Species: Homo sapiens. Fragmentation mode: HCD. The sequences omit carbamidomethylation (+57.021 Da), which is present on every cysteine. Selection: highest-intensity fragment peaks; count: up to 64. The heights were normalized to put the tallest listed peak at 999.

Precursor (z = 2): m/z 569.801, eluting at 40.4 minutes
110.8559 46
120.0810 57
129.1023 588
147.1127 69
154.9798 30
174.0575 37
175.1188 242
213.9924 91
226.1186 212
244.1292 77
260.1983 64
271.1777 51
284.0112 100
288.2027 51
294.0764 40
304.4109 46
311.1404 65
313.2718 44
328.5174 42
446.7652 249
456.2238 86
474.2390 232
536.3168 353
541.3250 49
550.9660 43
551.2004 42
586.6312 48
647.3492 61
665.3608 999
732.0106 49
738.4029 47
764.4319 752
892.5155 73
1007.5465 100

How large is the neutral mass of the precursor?
1137.587 Da, where the mass equals 2 times (m/z − 1.00728).

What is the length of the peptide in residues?
9 residues long.

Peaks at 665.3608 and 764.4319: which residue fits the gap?
The residue mass of valine (V) is 99.0684, which matches the gap of 99.0711.

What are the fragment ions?
175.1188 is y1; 288.2027 is y2; 536.3168 is y4; 665.3608 is y5; 764.4319 is y6; 892.5155 is y7; 446.7652 is y7^2; 1007.5465 is y8; 474.2390 is b4; 271.1777 is y2-17; 647.3492 is y5-18; 456.2238 is b4-18; 244.1292 is int(DK); 120.0810 is Imm-F

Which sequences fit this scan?
MDKVETFLR, 0.99

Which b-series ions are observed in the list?
b4.

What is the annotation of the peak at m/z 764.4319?
That's y6 at m/z 764.4319, in other words the last 6 residues (VETFLR), charge 1+.

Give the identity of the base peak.
m/z 665.3608 = y5; the last 5 residues (ETFLR), charge 1+.